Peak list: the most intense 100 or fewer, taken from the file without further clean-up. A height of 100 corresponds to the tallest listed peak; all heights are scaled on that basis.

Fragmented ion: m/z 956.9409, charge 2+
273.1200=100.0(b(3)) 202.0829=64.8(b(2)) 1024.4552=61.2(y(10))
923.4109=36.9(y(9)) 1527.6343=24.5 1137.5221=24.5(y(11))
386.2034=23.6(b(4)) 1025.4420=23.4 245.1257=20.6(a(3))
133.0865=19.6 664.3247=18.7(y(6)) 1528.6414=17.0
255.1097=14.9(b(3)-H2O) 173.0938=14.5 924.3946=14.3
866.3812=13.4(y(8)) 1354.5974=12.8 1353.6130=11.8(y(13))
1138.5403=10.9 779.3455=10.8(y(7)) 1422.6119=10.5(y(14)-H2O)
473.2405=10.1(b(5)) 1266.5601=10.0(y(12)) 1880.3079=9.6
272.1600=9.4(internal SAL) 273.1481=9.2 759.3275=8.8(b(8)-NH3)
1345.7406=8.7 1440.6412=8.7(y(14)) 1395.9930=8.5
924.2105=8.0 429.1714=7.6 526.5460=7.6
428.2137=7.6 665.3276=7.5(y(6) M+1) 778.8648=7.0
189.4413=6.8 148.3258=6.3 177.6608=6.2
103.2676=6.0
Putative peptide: NSALSSSEITGSDSSRDLS (almost certain, 99%)
Modified residues: none
Molecular formula: C74H125N23O36
Monoisotopic mass: 1911.8658 Da
Error: +0.8 ppm
Explained intensity: 66%
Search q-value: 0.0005
Protein: Uncharacterized protein (AXG93_3384s1030, A0A176WEW8)
Organism: Marchantia polymorpha
Precursor neutral mass: 1911.867 Da
Termini: one end was not made by the enzyme
Order taken from the database: N1-S2, S14-S19

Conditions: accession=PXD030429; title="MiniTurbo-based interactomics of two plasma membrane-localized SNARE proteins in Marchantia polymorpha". Organism: Marchantia polymorpha. Protease: trypsin. Setup: Q Exactive, HCD.